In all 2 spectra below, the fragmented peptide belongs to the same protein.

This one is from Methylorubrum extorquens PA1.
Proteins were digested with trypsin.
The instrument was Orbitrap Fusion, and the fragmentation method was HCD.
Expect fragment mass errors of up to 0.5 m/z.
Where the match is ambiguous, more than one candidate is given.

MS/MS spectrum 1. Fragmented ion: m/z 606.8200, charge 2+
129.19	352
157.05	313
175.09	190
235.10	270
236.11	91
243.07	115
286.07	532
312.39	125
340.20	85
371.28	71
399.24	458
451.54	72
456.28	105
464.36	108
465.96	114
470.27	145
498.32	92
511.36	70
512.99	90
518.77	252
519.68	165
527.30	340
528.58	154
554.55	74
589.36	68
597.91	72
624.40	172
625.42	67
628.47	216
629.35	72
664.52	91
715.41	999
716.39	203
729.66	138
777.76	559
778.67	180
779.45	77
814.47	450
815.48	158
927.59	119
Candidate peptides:
* GVELVSTGGTHR | very strong
What each peak is: 715.41 y7, 286.07 b3, 399.24 b4, 814.47 y8, 129.19 a2, 527.30 y5, 157.05 b2, 628.47 y6, 716.39 y7 13C, 175.09 y1, 815.48 y8 13C, 470.27 y4, 312.39 y2, 927.59 y9, 464.36 y9 2+, 498.32 b5, 629.35 y6 13C, 597.91 precursor-H2O 2+, 371.28 a4

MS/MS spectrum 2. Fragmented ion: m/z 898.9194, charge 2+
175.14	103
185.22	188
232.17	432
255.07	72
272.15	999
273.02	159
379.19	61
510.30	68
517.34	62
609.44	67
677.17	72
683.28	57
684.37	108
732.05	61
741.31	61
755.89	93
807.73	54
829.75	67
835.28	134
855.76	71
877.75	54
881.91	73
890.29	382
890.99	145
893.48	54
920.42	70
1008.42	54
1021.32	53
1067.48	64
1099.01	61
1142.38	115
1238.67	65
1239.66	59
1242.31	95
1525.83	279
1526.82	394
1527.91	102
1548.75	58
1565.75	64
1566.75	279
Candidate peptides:
* EVSELTRFPEMMDGR | very strong
What each peak is: 232.17 y2, 890.29 precursor-H2O 2+, 835.28 y7, 175.14 y1, 677.17 y11 2+, 609.44 y5, 1565.75 b13, 741.31 y12 2+, 1548.75 b13-NH3

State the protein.
Bifunctional purine biosynthesis protein PurH (purH, A0AAX3W8S3).

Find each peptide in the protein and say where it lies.
GVELVSTGGTHR (32-43), EVSELTRFPEMMDGR (54-68).

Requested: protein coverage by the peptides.
27 of its 532 residues (5%).